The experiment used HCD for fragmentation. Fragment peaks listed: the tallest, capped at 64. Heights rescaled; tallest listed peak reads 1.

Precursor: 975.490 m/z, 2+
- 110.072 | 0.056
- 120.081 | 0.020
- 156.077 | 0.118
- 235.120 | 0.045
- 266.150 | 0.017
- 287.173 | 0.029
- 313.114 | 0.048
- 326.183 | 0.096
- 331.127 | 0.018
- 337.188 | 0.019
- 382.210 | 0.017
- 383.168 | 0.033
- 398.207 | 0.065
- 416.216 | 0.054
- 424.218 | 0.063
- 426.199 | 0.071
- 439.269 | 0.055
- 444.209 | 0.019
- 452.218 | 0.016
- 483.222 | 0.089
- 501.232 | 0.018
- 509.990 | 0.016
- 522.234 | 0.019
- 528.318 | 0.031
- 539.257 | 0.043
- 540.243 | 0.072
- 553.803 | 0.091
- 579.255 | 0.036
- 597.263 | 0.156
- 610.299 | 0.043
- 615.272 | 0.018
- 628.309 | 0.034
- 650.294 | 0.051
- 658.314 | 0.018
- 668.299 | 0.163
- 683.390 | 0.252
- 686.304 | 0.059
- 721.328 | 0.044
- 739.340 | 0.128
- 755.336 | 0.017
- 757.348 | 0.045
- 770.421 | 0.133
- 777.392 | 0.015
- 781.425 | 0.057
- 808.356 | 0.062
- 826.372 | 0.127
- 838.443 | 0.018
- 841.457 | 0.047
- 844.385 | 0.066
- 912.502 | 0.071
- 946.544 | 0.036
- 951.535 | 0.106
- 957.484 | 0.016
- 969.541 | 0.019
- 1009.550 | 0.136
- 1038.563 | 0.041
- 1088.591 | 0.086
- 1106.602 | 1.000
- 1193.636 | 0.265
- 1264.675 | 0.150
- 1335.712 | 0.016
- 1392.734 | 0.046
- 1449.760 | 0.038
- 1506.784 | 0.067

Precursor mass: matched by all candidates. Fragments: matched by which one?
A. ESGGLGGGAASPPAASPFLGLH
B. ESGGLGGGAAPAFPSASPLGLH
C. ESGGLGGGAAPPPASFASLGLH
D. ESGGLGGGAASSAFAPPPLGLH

A (ESGGLGGGAASPPAASPFLGLH). In terms of matched b and y ions, the counts are 23 for A, 16 for B, 15 for C and 18 for D.

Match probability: 0.90
Peaks accounted for: 156.077 is y1 | 326.183 is y3 | 439.269 is y4 | 683.390 is y6 | 770.421 is y7 | 841.457 is y8 | 912.502 is y9 | 1009.550 is y10 | 1106.602 is y11 | 553.803 is y11^2 | 1193.636 is y12 | 1264.675 is y13 | 1335.712 is y14 | 1392.734 is y15 | 1449.760 is y16 | 1506.784 is y17 | 331.127 is b4 | 444.209 is b5 | 501.232 is b6 | 615.272 is b8 | 686.304 is b9 | 757.348 is b10 | 844.385 is b11 | 1088.591 is y11-H2O | 313.114 is b4-H2O | 426.199 is b5-H2O | 483.222 is b6-H2O | 540.243 is b7-H2O | 597.263 is b8-H2O | 668.299 is b9-H2O | 739.340 is b10-H2O | 826.372 is b11-H2O | 416.216 is a5 | 658.314 is a9 | 266.150 is internal PPA | 337.188 is internal PPAA | 424.218 is internal PPAAS | 528.318 is internal PFLGL | 110.072 is imm(H) | 120.081 is imm(F)